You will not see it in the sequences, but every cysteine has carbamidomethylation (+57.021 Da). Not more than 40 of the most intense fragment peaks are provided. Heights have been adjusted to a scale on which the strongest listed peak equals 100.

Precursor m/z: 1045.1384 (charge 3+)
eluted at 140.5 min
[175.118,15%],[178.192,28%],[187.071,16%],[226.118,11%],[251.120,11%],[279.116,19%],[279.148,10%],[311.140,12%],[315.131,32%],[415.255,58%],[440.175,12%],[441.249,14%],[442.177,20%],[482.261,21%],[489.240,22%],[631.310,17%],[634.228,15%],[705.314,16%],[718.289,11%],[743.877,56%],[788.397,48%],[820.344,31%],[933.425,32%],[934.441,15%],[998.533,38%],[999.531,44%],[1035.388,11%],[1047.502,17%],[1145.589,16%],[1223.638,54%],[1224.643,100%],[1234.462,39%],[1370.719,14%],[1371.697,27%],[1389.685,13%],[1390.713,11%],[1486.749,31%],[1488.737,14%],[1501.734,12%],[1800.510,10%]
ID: DAQVPGFCGDLGGDEEPPFVLLDTDAAGDR
Confidence: fairly confident, 90%
Modified residues: only the fixed ones; Chemical formula: C134H201N35O50S; Precursor error: -1.5 ppm; Backbone bonds with an ion: 9 of 29; Source protein: Retinal guanylyl cyclase 1 (GUCY2D, Q02846); Location: 384-413; Protein's organism: Homo sapiens; Observed mass: 3132.393 Da
Identified fragments:
y14++ 743.88
y9 933.43
b3 315.13
y14 1486.75
y8 820.34
y13-H2O 1371.70
y5 489.24
b2 187.07
y7 705.31
y1 175.12
internal PGFCGD 634.23
internal PPFV 441.25
y13 1389.69

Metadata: Origin (species): Homo sapiens. Protein cleavage by trypsin. Mass spectrometer used: Orbitrap Fusion Lumos.